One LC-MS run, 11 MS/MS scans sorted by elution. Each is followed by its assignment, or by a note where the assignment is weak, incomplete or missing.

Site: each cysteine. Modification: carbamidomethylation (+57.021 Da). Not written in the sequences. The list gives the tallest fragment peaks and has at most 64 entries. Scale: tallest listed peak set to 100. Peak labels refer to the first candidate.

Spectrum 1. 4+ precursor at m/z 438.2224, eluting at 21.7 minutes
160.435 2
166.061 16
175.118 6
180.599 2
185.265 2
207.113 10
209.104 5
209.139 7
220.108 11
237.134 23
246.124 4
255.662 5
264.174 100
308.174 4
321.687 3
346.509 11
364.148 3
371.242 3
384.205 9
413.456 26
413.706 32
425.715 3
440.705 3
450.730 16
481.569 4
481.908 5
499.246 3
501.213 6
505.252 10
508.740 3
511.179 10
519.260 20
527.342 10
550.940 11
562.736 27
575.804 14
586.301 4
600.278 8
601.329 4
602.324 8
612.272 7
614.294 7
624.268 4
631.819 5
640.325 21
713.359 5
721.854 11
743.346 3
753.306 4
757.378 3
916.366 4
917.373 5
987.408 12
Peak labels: 175.118 y1 +R, 527.342 y4 +PVR, 264.174 y4++, 321.687 y5++ +D, 450.730 y7++ +EE, 519.260 y8++ +H, 346.509 y8+++, 575.804 y9++ +I, 384.205 y9+++, 640.325 y10++ +E, 721.854 y11++ +Y, 481.569 y11+++, 757.378 y12++ +A, 505.252 y12+++, 550.940 y13+++ +H, 413.456 y13++++, 237.134 b2 +VH, 308.174 b3 +A, 600.278 b5 +YE, 713.359 b6 +I, 425.715 b7++ +H, 612.272 b10++ +EED, 255.662 y4-NH3++, 631.819 y10-NH3++, 209.139 a2, 209.104 int(HA), 364.148 int(AYE), 501.213 int(HAYE), 511.179 int(HEED), 413.706 y13++++ M+1, 481.908 y11+++ M+1
Top hit: VHAYEIHEEDPVRR
Posterior probability: 99%
Alternatives: none
Precursor error: +0.6 ppm
Backbone bonds with an ion: 10 of 13
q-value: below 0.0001
Protein: p-aminobenzoate N-oxygenase AurF (FEAC_14740, A0A0D8FUP8)

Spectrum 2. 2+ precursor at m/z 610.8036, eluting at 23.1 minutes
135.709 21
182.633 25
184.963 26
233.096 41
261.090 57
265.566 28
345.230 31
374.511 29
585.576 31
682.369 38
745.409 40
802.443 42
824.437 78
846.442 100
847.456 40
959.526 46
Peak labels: 745.409 y8, 846.442 y9 +T, 959.526 y10 +L, 261.090 b2 +ME, 233.096 a2
Top hit: MELTTANAAAAR selected as M+1
Posterior probability: 50%
Alternatives: none

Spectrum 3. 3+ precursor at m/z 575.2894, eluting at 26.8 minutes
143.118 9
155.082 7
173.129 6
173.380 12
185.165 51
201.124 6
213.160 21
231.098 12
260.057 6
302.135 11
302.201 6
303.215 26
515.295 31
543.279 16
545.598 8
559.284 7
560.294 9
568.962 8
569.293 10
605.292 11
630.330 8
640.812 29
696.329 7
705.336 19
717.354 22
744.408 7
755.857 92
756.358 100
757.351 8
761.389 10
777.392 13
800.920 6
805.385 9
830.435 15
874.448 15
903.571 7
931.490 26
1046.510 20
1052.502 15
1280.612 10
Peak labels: 303.215 y2 +KR, 515.295 y4 +PD, 717.354 y6 +SD, 830.435 y7 +L, 931.490 y8 +T, 1046.510 y9 +D, 605.292 y10++ +Y, 1280.612 y11 +A, 640.812 y11++, 705.336 y12++ +E, 755.857 y13++ +T, 805.385 y14++ +V, 213.160 b2 +LV, 696.329 y12-H2O++, 185.165 a2, 173.129 int(VT-CO), 201.124 int(VT), 231.098 int(TE), 302.135 int(TEA), 756.358 y13++ M+1
Top hit: LVTEAYDTLSDPDKR selected as M+1
Posterior probability: 99%
Alternatives: none
Backbone bonds with an ion: 11 of 14
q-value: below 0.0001
Protein: Chaperone protein DnaJ (dnaJ2, A0A0D8FSR9)

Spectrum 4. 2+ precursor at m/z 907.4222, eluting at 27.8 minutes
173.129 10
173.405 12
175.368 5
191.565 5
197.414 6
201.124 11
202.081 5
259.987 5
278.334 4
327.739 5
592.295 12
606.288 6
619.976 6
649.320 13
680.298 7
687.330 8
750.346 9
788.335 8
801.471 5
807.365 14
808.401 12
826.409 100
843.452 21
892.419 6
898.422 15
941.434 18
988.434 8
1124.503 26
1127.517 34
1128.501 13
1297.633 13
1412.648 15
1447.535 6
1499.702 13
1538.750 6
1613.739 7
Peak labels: 592.295 y6, 826.409 y8 +PH, 941.434 y9 +D, 1127.517 y10 +W, 1297.633 y12 +GL, 649.320 y12++, 1412.648 y13 +N(+0.98), 1499.702 y14 +S, 750.346 y14++, 1613.739 y15 +N, 807.365 y15++, 201.124 b2 +SL, 687.330 b7, 988.434 b9 +WD, 808.401 y8-H2O, 173.129 a2, 898.422 p-H2O++, 202.081 int(NS)
Top hit: SLNSN(+0.98)GLWDPHGQ(+0.98)TASK
Posterior probability: 99%
Alternatives: none
Precursor error: +1.1 ppm
Backbone bonds with an ion: 8 of 16
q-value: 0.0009
Protein: Cytochrome aa3 subunit 3 (FEAC_24980, A0A0D8FRA8)

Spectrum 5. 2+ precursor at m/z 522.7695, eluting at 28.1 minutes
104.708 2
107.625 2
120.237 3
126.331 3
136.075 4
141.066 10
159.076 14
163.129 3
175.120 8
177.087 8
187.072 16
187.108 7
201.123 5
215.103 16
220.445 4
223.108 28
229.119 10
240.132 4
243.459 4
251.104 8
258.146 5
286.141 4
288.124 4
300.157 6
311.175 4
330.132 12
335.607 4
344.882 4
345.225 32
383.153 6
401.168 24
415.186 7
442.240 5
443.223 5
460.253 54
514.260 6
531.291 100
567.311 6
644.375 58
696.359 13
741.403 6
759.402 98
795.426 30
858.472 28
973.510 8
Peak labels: 175.120 y1 +R, 345.225 y3 +GL, 460.253 y4 +N(+0.98), 531.291 y5 +A, 644.375 y6 +L, 759.402 y7 +D, 858.472 y8 +V, 187.072 b2 +AD, 286.141 b3 +V, 401.168 b4 +D, 442.240 y4-H2O, 443.223 y4-NH3, 159.076 a2, 258.146 a3, 187.108 int(DV-CO), 201.123 int(DL-CO), 215.103 int(DV), 229.119 int(DL), 300.157 int(DLA), 330.132 int(DVD), 415.186 int(DLAN(+0.98))
Top hit: ADVDLAN(+0.98)GLR
Posterior probability: 99%
Alternatives: none
Precursor error: -0.3 ppm
Backbone bonds with an ion: 7 of 9
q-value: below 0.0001
Protein: UDP-glucose 4-epimerase (galE, A0A0D8FXQ9)

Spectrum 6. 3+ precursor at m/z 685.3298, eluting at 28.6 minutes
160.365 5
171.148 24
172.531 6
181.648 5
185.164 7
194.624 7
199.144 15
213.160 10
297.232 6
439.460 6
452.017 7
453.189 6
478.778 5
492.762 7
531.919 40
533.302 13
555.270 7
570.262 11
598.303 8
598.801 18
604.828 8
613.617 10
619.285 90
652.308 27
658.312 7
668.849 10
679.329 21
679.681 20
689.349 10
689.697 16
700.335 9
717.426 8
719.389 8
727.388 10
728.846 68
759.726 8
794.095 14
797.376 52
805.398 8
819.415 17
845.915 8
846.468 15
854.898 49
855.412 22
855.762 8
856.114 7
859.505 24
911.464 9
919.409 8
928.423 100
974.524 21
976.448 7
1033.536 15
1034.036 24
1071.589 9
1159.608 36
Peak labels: 194.624 y3++ +GRR, 700.335 y12++, 728.846 y13++ +G, 797.376 y14++ +H, 854.898 y15++ +D, 928.423 y16++ +F, 619.285 y16+++, 652.308 y17+++ +V, 199.144 b2 +VV, 598.303 b5 +FDH, 976.448 y8-NH3, 570.262 y9-NH3++, 919.409 y16-H2O++, 171.148 a2, 679.329 p-H2O+++
Top hit: VVFDHGSGVYVFDEDGRR
Posterior probability: 90%
Alternatives: none
Precursor error: +1.1 ppm
Backbone bonds with an ion: 7 of 17
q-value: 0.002
Protein: L-lysine--8-amino-7-oxononanoate transaminase (bioK2, A0A0D8FS89)

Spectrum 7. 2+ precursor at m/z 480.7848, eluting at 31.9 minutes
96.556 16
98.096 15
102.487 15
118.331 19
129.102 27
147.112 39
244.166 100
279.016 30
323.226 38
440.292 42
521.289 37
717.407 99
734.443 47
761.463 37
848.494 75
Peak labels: 147.112 y1 +K, 244.166 y2 +P, 440.292 y4 +PV, 761.463 y7 +AHL, 521.289 b5, 717.407 b7 +PV, 129.102 y1-H2O
Top hit: AQAHLPVPK
Posterior probability: 99%
Alternatives: none
Precursor error: -0.2 ppm
Backbone bonds with an ion: 4 of 8
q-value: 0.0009
Protein: Putative ABC transporter-binding protein (FEAC_27220, A0A0D8FQH5)

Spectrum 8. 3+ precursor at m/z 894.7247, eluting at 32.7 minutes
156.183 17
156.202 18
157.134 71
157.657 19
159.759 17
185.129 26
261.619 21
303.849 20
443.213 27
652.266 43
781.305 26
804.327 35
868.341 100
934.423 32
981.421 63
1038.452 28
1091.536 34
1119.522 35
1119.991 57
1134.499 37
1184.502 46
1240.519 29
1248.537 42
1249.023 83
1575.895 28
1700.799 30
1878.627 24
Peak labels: 652.266 y6, 781.305 y7 +E, 868.341 y8 +S, 981.421 y9 +L, 1248.537 y22++, 185.129 b2 +AI, 443.213 b4 +EE, 157.134 a2
Top hit: AIEEYIEEHGVEDGQLSEAM(+15.99)DDGK selected as M+2
Posterior probability: 70%
Alternatives: AIEEYIEEHGVEDGQ(+0.98)LSEAM(+15.99)DDGK selected as M+1 20%
Protein: site-specific DNA-methyltransferase (adenine-specific) (hsdM, A0A0D8FU30)

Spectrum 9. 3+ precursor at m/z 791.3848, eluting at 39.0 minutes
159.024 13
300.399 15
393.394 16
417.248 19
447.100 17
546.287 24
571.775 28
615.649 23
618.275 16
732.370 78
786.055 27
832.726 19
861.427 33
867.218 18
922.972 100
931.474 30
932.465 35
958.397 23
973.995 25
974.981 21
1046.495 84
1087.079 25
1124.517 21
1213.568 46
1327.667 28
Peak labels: 417.248 y3 +LER, 546.287 y4 +Q(+0.98), 732.370 y5 +W, 932.465 y7 +AQ(+0.98), 1046.495 y8 +N, 958.397 b8, 571.775 b10++ +LA, 1213.568 b11 +A, 1124.517 b10-H2O
Top hit: ELADDREELAALNAQ(+0.98)WQ(+0.98)LER
Posterior probability: 75%
Alternatives: ELADDREELAALN(+0.98)AQWQ(+0.98)LER 10%
Protein: Chaperone protein ClpB (clpB, A0A0D8FVV8)

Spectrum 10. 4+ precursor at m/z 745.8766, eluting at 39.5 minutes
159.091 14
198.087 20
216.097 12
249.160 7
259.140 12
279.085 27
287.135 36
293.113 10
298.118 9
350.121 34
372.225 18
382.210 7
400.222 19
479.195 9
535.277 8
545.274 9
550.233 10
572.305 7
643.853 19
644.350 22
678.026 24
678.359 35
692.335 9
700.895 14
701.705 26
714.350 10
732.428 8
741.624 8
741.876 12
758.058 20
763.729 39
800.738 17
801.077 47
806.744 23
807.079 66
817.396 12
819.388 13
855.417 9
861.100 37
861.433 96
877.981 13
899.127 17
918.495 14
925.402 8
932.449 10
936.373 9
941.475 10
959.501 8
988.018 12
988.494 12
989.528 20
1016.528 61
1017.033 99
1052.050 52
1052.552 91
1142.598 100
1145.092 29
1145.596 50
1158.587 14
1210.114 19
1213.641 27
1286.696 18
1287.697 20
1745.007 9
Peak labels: 732.428 y7, 918.495 y9 +DA, 989.528 y10 +A, 1286.696 y13 +PTV, 643.853 y13++, 877.981 y17++, 959.501 y18++ +Y, 988.018 y19++ +G, 1016.528 y20++ +G, 678.026 y20+++, 1052.050 y21++ +A, 701.705 y21+++, 1145.092 y22++ +W, 763.729 y22+++, 806.744 y23+++ +E, 861.100 y24+++ +Y, 941.475 y27+++ +GAL, 216.097 b3 +ASG, 287.135 b4 +A, 400.222 b5 +L, 692.335 b7 +YE, 198.087 b3-H2O, 382.210 b5-H2O, 545.274 b6-H2O, 259.140 a4, 372.225 a5, 741.624 p-NH3++++, 479.195 int(YEW), 550.233 int(YEWA), 159.091 Imm-W, 644.350 y13++ M+1, 678.359 y20+++ M+1, 741.876 p-NH3++++ M+1, 861.433 y24+++ M+1, 1017.033 y20++ M+1, 1052.552 y21++ M+1, 1145.596 y22++ M+1, 1287.697 y13 M+1
Top hit: ASGALYEWAGGYAFHLPTVADAGKIEASK
Posterior probability: 99%
Alternatives: none
Precursor error: +0.2 ppm
Backbone bonds with an ion: 15 of 28
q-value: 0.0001
Protein: Uncharacterized protein (FEAC_09450, A0A0D8FVC6)

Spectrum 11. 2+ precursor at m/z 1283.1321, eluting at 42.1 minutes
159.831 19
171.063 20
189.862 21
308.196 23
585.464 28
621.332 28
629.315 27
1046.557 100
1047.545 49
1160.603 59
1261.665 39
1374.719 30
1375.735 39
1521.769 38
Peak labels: 621.332 y5, 1046.557 y9, 1160.603 y10 +N, 1374.719 y12 +LT, 1521.769 y13 +M(+15.99)
Top hit: ELVDEDTAGIM(+15.99)LTNPNTLGLFER selected as M+1
Posterior probability: 90%
Alternatives: none
Backbone bonds with an ion: 5 of 22
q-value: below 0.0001
Protein: glycine dehydrogenase (aminomethyl-transferring) (gcvPB, A0A0D8FXH1)

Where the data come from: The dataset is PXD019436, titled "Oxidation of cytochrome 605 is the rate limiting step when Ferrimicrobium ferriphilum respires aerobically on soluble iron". The analysed material came from Ferrimicrobium acidiphilum DSM 19497. Conditions of this sample: strain: DSM 19497; material: cells. Enzyme: trypsin. MS/MS on Orbitrap Fusion, fragmentation by HCD.